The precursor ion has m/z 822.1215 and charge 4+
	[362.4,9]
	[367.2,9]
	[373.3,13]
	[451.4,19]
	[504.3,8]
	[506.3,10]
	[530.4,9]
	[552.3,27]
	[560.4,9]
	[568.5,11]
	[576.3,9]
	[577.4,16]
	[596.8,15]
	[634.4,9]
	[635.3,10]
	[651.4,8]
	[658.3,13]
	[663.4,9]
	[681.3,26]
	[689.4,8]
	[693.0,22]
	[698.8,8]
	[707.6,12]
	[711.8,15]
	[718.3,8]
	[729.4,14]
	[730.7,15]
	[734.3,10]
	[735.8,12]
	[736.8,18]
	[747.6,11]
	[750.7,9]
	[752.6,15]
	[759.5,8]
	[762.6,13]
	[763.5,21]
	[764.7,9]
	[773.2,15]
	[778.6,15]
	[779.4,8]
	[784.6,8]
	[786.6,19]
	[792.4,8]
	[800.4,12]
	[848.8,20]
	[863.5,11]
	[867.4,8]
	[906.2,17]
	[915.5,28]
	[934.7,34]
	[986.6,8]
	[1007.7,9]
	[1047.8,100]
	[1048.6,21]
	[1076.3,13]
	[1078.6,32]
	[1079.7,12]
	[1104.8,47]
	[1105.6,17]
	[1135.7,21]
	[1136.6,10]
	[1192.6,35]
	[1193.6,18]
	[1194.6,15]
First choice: [iTRAQ8plex]-GSGAGEDEAGGPEGDPEEEEDSQAETK[iTRAQ8plex]
Confidence in the match: high, 99%
Alternative assignments: none in contention
Chemical formula: C118[13C]14H205N35[15N]2O60
Calculated monoisotopic mass: 3284.4538 Da
Precursor error: +0.9 ppm
Matched intensity: 50%
Backbone bonds with an ion: 15 of 26
Protein match: Transforming, acidic coiled-coil containing protein 1 (Tacc1, A0ABK0LGK2)
Position in protein: 45-71
Observed mass: 3284.457 Da
Interpreted peaks: 451.4 is y(1); 552.3 is y(2); 681.3 is y(3); 752.6 is y(4); 906.2 is y(13)++; 934.7 is y(14)++; 1047.8 is y(16)++; 1076.3 is y(17)++; 1104.8 is y(18)++; 362.4 is b(1); 506.3 is b(3); 577.4 is b(4); 634.4 is b(5); 763.5 is b(6); 1007.7 is b(8); 1078.6 is b(9); 1135.7 is b(10); 1192.6 is b(11); 663.4 is y(3)-H2O; 1079.7 is b(9) isotope; 1136.6 is b(10) isotope; 1193.6 is b(11) isotope

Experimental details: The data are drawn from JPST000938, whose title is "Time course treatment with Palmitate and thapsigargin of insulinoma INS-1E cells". In terms of species, the sample is from Rattus rattus. Conditions of this sample: material: INS-1E insulinoma cells; strain: INS-1E. enzyme=trypsin. Acquisition details: instrument LTQ Orbitrap Velos, fragmentation CID. MS2 resolution: low (0.5 m/z tolerance).